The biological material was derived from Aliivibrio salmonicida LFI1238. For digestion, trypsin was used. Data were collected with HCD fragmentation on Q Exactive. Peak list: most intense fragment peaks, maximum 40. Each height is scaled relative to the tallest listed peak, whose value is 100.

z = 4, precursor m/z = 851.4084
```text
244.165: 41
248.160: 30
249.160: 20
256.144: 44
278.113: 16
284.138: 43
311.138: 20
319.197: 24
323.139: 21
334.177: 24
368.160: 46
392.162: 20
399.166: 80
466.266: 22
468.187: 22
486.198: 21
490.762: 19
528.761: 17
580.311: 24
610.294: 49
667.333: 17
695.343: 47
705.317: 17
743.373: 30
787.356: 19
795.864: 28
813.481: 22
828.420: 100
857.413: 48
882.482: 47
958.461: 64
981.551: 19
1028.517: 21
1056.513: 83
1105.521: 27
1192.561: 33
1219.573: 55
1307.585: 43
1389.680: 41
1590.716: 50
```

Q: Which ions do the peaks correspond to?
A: y2 +TK 248.160, y3 +A 319.197, y4 +F 466.266, y5 +N 580.311, y6 +Y 743.373, y7 +N 857.413, y8 +T 958.461, y9 +F 1105.521, y10 +S 1192.561, y11 +D 1307.585, y13 +PW 1590.716, y13²⁺ 795.864, b7 828.420, b9 +PM 1056.513, b9²⁺ 528.761, b10 +Y 1219.573, b10²⁺ 610.294, b12 +LG 1389.680, b12²⁺ 695.343, y13-NH3²⁺ 787.356, a9 1028.517, internal PW-CO 256.144, internal NY 278.113, internal PW 284.138, internal YF 311.138, internal YLG 334.177, internal GYF 368.160, internal PMY 392.162, internal PWD 399.166, internal PWDS 486.198

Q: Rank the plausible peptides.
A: SQLDRIDPMYLGYFIPWDSFTNYNFATK
Assignment confidence: firm
Alternatives: none found

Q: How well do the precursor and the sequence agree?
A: The theoretical value, m/z 851.4090, yields a relative error of -0.6 ppm.